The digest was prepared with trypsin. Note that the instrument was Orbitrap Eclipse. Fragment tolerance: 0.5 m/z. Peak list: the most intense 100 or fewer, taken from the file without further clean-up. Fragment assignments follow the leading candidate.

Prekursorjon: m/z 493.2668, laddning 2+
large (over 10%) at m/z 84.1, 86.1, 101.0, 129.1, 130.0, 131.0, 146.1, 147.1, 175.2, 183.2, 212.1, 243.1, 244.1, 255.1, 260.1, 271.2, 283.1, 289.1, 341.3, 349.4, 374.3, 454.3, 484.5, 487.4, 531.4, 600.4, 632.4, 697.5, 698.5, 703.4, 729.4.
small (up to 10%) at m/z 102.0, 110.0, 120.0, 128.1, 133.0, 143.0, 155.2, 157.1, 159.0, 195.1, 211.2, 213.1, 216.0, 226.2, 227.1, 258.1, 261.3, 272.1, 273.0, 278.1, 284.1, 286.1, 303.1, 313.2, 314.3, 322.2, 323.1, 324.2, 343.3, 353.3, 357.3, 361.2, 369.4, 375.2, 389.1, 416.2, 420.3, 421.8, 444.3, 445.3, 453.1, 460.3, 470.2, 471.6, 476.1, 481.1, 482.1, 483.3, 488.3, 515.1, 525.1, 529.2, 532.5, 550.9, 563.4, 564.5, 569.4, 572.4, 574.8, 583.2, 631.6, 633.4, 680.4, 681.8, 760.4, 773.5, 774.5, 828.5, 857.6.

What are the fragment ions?
y1 +R at 175.2; y2 +Q at 303.1; y3 +A at 374.3; y4 +L at 487.4; y4^2 at 244.1; y5 +I at 600.4; y6 +P at 697.5; y6^2 at 349.4; y7 +C[+57.0215] at 857.6; b2 +QC[+57.0215] at 289.1; y3-17 at 357.3; y6-17 at 680.4; b2-18 at 271.2; precursor-18^2 at 484.5; imm(L/I) at 86.1; y4 M+1 at 488.3; y6 M+1 at 698.5

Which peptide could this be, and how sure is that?
QC[+57.0215]PILAQR (99%)

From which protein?
Inner membrane complex protein IMC2A (IMC2A, S8G6H2), residues 818 to 825.